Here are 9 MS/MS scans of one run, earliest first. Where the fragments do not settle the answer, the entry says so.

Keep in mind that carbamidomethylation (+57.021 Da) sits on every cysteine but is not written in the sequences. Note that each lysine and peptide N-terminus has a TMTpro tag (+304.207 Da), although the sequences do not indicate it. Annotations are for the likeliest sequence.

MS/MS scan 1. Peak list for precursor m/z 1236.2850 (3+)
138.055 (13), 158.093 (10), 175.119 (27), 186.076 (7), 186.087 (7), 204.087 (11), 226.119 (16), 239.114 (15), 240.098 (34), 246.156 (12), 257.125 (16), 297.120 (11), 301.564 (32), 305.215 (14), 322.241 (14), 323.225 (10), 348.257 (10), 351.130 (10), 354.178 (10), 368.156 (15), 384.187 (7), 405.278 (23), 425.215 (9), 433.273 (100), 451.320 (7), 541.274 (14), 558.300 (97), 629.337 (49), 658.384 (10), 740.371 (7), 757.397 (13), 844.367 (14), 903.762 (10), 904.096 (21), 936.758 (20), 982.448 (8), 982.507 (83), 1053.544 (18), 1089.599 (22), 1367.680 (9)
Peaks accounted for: [(175.12, "y1"), (246.16, "y2"), (558.30, "y5"), (629.34, "y6"), (757.40, "y7"), (982.51, "y9"), (1053.54, "y10"), (433.27, "b1"), (658.38, "b3"), (158.09, "y1-NH3"), (541.27, "y5-NH3"), (740.37, "y7-NH3"), (405.28, "a1"), (186.09, "int QG"), (226.12, "int PQ"), (257.13, "int QQ"), (354.18, "int PQQ"), (384.19, "int QAPS"), (425.22, "int APQQ"), (305.22, "cleaved tag")]
Possible identities:
- QPQTQQQQQQQQQQQGLGQQ(deam)APQQAPSQAR at M+2 | doubtful, 30%
- QPQTQQQQQQQQQQQGLGQ(deam)QAPQQAPSQAR at M+2 | doubtful, 20%

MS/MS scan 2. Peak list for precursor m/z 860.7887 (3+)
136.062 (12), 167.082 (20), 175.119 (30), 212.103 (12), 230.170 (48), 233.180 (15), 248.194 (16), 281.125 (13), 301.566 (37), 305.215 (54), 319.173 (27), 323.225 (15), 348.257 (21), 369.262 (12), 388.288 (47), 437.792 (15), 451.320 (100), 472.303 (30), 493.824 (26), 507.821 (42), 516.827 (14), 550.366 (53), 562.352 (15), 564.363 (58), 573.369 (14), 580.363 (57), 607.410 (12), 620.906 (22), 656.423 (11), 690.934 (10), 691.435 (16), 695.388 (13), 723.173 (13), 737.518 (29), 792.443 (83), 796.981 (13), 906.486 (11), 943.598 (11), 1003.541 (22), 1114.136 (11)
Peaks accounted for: [(451.32, "y1"), (580.36, "y2"), (695.39, "y3"), (792.44, "y4"), (906.49, "y5"), (1003.54, "y6"), (737.52, "b1"), (369.26, "b1 2+"), (437.79, "b2 2+"), (562.35, "y2-H2O"), (943.60, "b3-H3PO4"), (472.30, "b3-H3PO4 2+"), (507.82, "b4-H3PO4 2+"), (564.36, "b5-H3PO4 2+"), (620.91, "b6-H3PO4 2+"), (656.42, "b7-H3PO4 2+"), (212.10, "int PN"), (305.22, "cleaved tag")]
Possible identities:
- KHS(ph)AILAS(ph)PNPDEK at M+1 | confident, 99%
Mods: phosphorylation on S3 and phosphorylation on S8 | Calculated mass: 2578.3379 Da | Source protein: Syntaxin-1A (Stx1a, O35526) | Order not fixed by the main ion series: S3-S8

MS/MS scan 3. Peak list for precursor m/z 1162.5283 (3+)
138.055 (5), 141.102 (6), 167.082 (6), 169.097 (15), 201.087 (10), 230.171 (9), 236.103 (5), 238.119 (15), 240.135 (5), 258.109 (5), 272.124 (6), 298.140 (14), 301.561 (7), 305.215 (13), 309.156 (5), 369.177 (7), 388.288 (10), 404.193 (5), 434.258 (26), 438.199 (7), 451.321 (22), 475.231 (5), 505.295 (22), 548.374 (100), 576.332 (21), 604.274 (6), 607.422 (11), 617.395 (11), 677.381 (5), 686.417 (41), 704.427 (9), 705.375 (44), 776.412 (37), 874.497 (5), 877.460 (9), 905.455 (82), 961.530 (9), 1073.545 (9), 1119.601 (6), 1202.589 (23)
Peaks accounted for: [(451.32, "y1"), (548.37, "y2"), (434.26, "b1"), (505.30, "b2"), (576.33, "b3"), (705.38, "b4"), (776.41, "b5"), (905.46, "b6"), (1073.55, "b8"), (1202.59, "b9"), (617.40, "y3-H3PO4"), (704.43, "y4-H3PO4"), (677.38, "a4"), (877.46, "a6"), (141.10, "int PA-CO"), (169.10, "int PA"), (201.09, "int AE"), (240.14, "int PAA"), (258.11, "int AEG"), (272.12, "int AAE"), (298.14, "int AEP"), (369.18, "int AEPA"), (305.22, "cleaved tag")]
Possible identities:
- EAAEAEPAEPSS(ph)PAAEAEGASASSTSS(ph)PK at M+1 | tentative, 40%
- EAAEAEPAEPS(ph)SPAAEAEGASASSTSS(ph)PK at M+1 | doubtful, 10%
- EAAEAEPAEPSSPAAEAEGAS(ph)ASSTSS(ph)PK at M+1 | doubtful, 10%
- EAAEAEPAEPSSPAAEAEGASAS(ph)STSS(ph)PK at M+1 | doubtful, 10%
The fragments leave the site open.

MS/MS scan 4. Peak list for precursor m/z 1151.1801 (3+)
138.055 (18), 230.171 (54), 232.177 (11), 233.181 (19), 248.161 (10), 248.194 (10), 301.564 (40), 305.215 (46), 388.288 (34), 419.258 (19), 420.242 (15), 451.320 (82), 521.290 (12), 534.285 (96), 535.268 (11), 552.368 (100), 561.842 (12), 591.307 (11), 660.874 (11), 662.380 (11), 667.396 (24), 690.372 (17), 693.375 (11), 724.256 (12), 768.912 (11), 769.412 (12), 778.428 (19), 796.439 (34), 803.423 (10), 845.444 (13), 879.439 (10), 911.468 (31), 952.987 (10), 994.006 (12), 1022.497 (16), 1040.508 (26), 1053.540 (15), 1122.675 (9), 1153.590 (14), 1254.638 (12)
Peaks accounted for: [(451.32, "y1"), (552.37, "y2"), (667.40, "y3"), (796.44, "y4"), (911.47, "y5"), (1040.51, "y6"), (1153.59, "y7"), (1254.64, "y8"), (419.26, "b1"), (534.29, "b2"), (591.31, "b3"), (690.37, "b4"), (1122.68, "b5"), (561.84, "b5 2+"), (778.43, "y4-H2O"), (1022.50, "y6-H2O"), (660.87, "b7-H3PO4 2+"), (768.91, "b9-H3PO4 2+"), (662.38, "a4"), (305.22, "cleaved tag"), (769.41, "b9-H3PO4 2+ M+1")]
Possible identities:
- NDGVKES(ph)SES(ph)T(ph)NTTIEDEDTK | doubtful, 35%
- NDGVKES(ph)SES(ph)TNT(ph)TIEDEDTK | doubtful, 25%
- NDGVKES(ph)SEST(ph)NT(ph)TIEDEDTK | doubtful, 15%
- NDGVKES(ph)S(ph)ES(ph)TNTTIEDEDTK | doubtful, 5%
The fragments leave the site open.

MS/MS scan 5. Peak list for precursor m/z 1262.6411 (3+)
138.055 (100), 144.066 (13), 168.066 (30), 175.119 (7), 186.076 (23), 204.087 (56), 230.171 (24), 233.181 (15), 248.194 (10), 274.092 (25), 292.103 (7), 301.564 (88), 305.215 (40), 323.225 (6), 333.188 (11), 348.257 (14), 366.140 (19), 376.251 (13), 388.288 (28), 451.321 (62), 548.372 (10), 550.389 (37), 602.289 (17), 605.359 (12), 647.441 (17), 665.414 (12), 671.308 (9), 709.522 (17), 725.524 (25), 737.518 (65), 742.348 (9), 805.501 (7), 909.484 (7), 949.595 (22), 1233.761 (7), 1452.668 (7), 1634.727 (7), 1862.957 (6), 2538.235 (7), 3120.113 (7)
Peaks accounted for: [(451.32, "y1"), (550.39, "y2"), (665.41, "y3"), (909.48, "y5"), (737.52, "b1"), (949.60, "b3"), (709.52, "a1"), (305.22, "cleaved tag")]
Possible identities:
- KPDGVKESTES(ph)S(ph)NTTIEDEDVK at M+1 | doubtful, 10%
- KPDGVKES(ph)TESS(ph)NTTIEDEDVK at M+1 | doubtful, 5%
- KPDGVKES(ph)TES(ph)SNTTIEDEDVK at M+1 | doubtful, 5%
- KPDGVKESTES(ph)SNT(ph)TIEDEDVK at M+1 | doubtful, 5%
The fragments leave the site open.

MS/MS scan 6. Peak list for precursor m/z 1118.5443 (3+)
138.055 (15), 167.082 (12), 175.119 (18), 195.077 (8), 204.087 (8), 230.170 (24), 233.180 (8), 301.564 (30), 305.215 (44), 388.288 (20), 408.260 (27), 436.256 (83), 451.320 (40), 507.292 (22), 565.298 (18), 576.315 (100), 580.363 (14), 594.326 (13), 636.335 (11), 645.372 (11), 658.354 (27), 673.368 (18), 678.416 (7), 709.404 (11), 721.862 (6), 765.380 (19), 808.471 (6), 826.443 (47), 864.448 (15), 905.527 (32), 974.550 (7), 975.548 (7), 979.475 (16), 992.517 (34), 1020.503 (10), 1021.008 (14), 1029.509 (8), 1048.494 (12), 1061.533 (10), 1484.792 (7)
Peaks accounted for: [(451.32, "y1"), (580.36, "y2"), (709.40, "y3"), (808.47, "y4"), (905.53, "y5"), (436.26, "b1"), (507.29, "b2"), (974.55, "y6-H3PO4"), (576.32, "b3-H3PO4"), (673.37, "b4-H3PO4"), (408.26, "a1"), (305.22, "cleaved tag"), (975.55, "y6-H3PO4 M+1")]
Possible identities:
- MAS(ph)PPPSGPPSAAHTPFHQS(ph)PVEEK at M+2 | tentative, 40%
- MASPPPS(ph)GPPSAAHTPFHQS(ph)PVEEK at M+2 | doubtful, 25%
- MASPPPSGPPSAAHT(ph)PFHQS(ph)PVEEK at M+2 | doubtful, 15%
- MASPPPSGPPS(ph)AAHTPFHQS(ph)PVEEK at M+2 | doubtful, 5%
The fragments leave the site open.
Source protein: Microtubule-associated protein 1A (Map1a, Q9QYR6)

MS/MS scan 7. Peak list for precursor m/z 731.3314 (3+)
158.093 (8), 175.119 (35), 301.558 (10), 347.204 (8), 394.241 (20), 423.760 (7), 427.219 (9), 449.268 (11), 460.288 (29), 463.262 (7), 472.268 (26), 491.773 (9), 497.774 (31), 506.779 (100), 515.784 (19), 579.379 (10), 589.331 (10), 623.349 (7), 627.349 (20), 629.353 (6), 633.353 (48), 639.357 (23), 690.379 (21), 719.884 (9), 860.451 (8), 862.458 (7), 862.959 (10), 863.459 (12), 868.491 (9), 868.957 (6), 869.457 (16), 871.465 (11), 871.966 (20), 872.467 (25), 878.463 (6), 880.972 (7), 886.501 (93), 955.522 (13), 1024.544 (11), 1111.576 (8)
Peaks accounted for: [(175.12, "y1"), (347.20, "y3"), (460.29, "y4"), (589.33, "y5"), (690.38, "y6"), (886.50, "y8"), (449.27, "b2"), (158.09, "y1-NH3"), (868.49, "y8-H2O"), (955.52, "y9-H3PO4"), (394.24, "b5-H3PO4 2+"), (427.22, "int PVTE")]
Possible identities:
- GSLS(ph)RSS(ph)S(ph)PVTELTAR | tentative, 60%
- GSLS(ph)RS(ph)SS(ph)PVTELTAR | doubtful, 30%
- GSLSRS(ph)S(ph)S(ph)PVTELTAR | doubtful, 5%
The fragments leave the site open.
Source protein: Serine/arginine repetitive matrix protein 2 (Srrm2, Q8BTI8)

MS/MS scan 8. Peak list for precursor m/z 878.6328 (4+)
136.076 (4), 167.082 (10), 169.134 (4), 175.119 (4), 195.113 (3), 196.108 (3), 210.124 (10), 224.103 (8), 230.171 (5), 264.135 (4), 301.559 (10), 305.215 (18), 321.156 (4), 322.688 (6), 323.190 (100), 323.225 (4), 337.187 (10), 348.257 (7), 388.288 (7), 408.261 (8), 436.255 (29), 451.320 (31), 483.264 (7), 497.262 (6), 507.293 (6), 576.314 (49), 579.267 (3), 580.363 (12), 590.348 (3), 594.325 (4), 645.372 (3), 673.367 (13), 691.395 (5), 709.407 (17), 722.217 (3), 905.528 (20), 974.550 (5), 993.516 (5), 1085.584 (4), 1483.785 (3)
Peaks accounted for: [(451.32, "y1"), (580.36, "y2"), (709.41, "y3"), (905.53, "y5"), (436.26, "b1"), (507.29, "b2"), (691.40, "y3-H2O"), (974.55, "y6-H3PO4"), (1483.79, "y10-H3PO4"), (576.31, "b3-H3PO4"), (673.37, "b4-H3PO4"), (408.26, "a1"), (195.11, "int PP"), (305.22, "cleaved tag")]
Possible identities:
- MAS(ph)PPPSGPPS(ph)AAHT(ph)PFHQS(ph)PVEEK | tentative, 40%
- MAS(ph)PPPS(ph)GPPSAAHT(ph)PFHQS(ph)PVEEK | doubtful, 35%
- MAS(ph)PPPS(ph)GPPS(ph)AAHTPFHQS(ph)PVEEK | doubtful, 10%
The fragments leave the site open.
Source protein: Microtubule-associated protein 1A (Map1a, Q9QYR6)

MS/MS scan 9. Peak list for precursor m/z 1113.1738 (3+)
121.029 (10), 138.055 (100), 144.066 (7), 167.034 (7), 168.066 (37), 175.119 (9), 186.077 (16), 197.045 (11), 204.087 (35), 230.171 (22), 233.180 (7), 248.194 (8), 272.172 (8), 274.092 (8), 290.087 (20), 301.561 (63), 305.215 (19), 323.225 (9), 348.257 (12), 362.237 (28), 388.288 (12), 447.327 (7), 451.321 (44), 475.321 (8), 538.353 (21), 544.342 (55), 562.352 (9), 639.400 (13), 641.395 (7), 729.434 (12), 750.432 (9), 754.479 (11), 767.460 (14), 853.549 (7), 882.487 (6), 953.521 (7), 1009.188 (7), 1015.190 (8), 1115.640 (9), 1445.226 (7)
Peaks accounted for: [(451.32, "y1"), (538.35, "y2"), (639.40, "y3"), (767.46, "y4"), (882.49, "y5"), (953.52, "y6"), (362.24, "b1"), (475.32, "b2"), (750.43, "y4-NH3"), (544.34, "b3-H3PO4"), (641.40, "b4-H3PO4"), (754.48, "b5-H3PO4"), (853.55, "b6-H3PO4"), (1115.64, "b8-H3PO4"), (447.33, "a2"), (305.22, "cleaved tag")]
Possible identities:
- GIS(ph)PIVFDRS(ph)GSSASES(ph)YADQTSK | doubtful, 10%
- GIS(ph)PIVFDRSGSSAS(ph)ES(ph)YADQTSK | doubtful, 10%
- GIS(ph)PIVFDRSGSS(ph)ASES(ph)YADQTSK | doubtful, 10%
- GIS(ph)PIVFDRS(ph)GSSAS(ph)ESYADQTSK | doubtful, 5%
The fragments leave the site open.

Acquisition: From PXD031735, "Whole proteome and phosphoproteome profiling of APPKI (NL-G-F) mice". The sample under study is from Mus musculus. Brains lysed, digested, labeled with 16 TMT tags and pooled; basic pH RP fractionation, 95% phosphopeptide enrichment and 5% whole proteome; nano-LC 2.5 h (proteome) or 4 h (phospho) gradient on Q Exactive HF. Protease used: trypsin. MS2 spectra: HCD, acquired on Q Exactive HF.